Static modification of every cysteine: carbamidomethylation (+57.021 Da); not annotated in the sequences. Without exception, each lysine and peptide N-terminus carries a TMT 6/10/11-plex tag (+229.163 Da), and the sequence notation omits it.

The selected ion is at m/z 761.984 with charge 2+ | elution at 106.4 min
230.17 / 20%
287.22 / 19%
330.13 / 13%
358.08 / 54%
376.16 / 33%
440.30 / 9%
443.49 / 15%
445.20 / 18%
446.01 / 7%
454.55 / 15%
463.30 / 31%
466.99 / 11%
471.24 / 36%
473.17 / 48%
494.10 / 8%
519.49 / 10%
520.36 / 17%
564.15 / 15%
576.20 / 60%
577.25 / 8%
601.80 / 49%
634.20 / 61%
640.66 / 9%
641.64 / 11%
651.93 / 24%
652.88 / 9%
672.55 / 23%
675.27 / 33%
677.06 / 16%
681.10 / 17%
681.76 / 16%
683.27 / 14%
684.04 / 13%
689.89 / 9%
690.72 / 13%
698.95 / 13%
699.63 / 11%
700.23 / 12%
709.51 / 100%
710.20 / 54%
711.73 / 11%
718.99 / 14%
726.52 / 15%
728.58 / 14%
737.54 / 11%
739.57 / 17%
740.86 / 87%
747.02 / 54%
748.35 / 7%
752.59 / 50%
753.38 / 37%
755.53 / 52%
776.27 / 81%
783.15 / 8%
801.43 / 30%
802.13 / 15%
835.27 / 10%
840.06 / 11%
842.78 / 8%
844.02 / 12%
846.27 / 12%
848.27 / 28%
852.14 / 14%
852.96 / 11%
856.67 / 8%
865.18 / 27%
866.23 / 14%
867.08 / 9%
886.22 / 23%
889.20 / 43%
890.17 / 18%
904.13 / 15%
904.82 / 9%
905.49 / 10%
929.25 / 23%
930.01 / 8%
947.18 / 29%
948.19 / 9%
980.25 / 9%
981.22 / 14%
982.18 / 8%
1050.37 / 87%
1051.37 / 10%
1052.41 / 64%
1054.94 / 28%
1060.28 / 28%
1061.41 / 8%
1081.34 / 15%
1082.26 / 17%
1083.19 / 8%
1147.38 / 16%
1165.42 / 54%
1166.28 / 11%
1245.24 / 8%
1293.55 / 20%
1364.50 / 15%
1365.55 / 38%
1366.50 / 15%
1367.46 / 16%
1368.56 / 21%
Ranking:
1) QLYLTVLSK, probability 0.99
Modified residues: only the fixed ones
Chemical formula: C66[13C]8H125N13[15N]2O18
Monoisotopic mass: 1521.9536 Da
Cleavages seen: 8 of 8
Protein: Exportin-1 (Xpo1, Q6P5F9)
Protein positions: 407-415
Precursor neutral mass: 1521.953 Da
Matched peaks: a1 330.13 | b1 358.08 | y1 376.16 | y6^2 or y2-H2O 445.20 | y2 463.30 | b2 471.24 | y3 576.20 | y3+i 577.25 | b3 634.20 | y4 675.27 | prec-H2O^2 752.59 | y5 776.27 | b5 848.27 | y6 889.20 | y6+i 890.17 | y7 1052.41 | b8 1147.38 | y8 1165.42 | y8+i 1166.28

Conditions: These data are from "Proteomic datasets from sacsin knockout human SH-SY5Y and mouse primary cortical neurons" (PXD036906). The analysed material came from Mus musculus. Digest: trypsin. Ions fragmented via CID. Fragment masses are of low resolution, good to about 0.5 m/z.